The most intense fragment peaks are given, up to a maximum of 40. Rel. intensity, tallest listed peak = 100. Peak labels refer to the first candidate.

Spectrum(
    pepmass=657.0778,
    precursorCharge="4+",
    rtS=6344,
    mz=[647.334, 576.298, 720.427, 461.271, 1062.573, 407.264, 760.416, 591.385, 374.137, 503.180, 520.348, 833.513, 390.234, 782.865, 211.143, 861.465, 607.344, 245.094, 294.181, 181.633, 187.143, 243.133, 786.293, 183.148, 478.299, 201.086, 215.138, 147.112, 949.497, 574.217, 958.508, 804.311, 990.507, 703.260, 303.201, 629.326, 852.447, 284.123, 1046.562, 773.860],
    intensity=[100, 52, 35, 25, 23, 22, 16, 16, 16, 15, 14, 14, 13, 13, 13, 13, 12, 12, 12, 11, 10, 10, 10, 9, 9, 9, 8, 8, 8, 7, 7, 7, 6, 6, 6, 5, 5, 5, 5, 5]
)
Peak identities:
| m/z | ion |
|---|---|
| 147.11 | y(1) +K |
| 303.20 | y(3) +GV |
| 390.23 | y(4) +S |
| 461.27 | y(5) +A |
| 576.30 | y(6) +N[Deamidated] |
| 647.33 | y(7) +A |
| 760.42 | y(8) +I |
| 861.47 | y(9) +T |
| 990.51 | y(10) +E |
| 211.14 | b(2) +IP |
| 407.26 | b(4) +PV |
| 520.35 | b(5) +L |
| 591.39 | b(6) +A |
| 720.43 | b(7) +E |
| 833.51 | b(8) +L |
| 1062.57 | b(10) +ND |
| 629.33 | y(7)-H2O |
| 183.15 | a(2) |
| 187.14 | int TI-CO |
| 201.09 | int AE |
| 215.14 | int TI |
| 243.13 | int EL |
| 245.09 | int PM[Oxidation] |
| 294.18 | int PPV |
| 374.14 | int PM[Oxidation]E |
| 478.30 | int PPVLA |
| 503.18 | int PM[Oxidation]EE |
| 574.22 | int PM[Oxidation]EEA |
| 607.34 | int PPVLAE |
| 703.26 | int PM[Oxidation]EEAE |
Shortlist:
1) IPPVLAELNDPM[Oxidation]EEAETIAN[Deamidated]ASGVK	0.99
Elemental formula: C113H185N27O42S | Precursor mass error: -2.7 ppm | Share of listed intensity explained: 87% | Bonds covered: 16 of 24 | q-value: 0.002 | Stretches of unproven order: I1-P2, P3-V4, N9-D10, P11-A15, G23-V24

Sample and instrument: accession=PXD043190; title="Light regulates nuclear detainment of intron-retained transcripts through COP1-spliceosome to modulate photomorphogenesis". The origin of the sample is Arabidopsis thaliana. Experimental condition: genotype: DCS2 overexpression (YFP tag); treatment: immunoprecipitation bait DCS2 (YFP tag). Enzymatic digestion was performed using trypsin. MS instrument: Orbitrap Fusion | fragmentation: HCD.